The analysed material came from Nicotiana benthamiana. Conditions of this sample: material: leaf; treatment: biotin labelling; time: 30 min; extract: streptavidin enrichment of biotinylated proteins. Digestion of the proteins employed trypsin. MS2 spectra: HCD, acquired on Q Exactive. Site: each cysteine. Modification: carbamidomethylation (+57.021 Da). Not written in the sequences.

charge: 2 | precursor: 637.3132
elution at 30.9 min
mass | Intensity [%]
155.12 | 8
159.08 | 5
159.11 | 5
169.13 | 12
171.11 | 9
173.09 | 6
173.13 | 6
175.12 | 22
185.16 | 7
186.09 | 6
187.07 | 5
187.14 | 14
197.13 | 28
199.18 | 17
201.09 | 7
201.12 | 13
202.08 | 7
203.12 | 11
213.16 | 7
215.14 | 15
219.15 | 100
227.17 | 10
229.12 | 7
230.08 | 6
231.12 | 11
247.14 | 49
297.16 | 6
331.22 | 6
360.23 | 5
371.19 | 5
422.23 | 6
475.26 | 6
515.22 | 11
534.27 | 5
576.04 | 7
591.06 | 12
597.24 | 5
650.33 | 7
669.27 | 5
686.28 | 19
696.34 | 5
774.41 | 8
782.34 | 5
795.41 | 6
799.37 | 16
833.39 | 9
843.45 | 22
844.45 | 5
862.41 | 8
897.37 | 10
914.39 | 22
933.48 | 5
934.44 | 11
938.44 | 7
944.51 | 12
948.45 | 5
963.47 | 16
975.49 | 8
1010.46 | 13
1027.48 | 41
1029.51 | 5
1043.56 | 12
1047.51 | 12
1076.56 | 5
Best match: FVLDIGNHSNSA 90%
Modifications: none
Molecular formula: C55H84N16O19
Share of listed intensity explained: 46%
Bond coverage: 5 of 11
Protein: ELI3 (B8R6B6)
Neutral mass: 1272.612 Da
Peak labels: y_2-H2O 159.08; internal IG 171.11; internal VL-CO 185.16; internal LD-CO 201.12; internal SN 202.08; internal VL 213.16; a_2 219.15; internal LD 229.12; b_2 247.14; b_3 360.23; b_4 475.26; y_5 515.22; y_7 686.28; y_8-NH3 782.34; y_8 799.37; y_9-NH3 897.37; y_9 914.39; y_10-NH3 1010.46; y_10 1027.48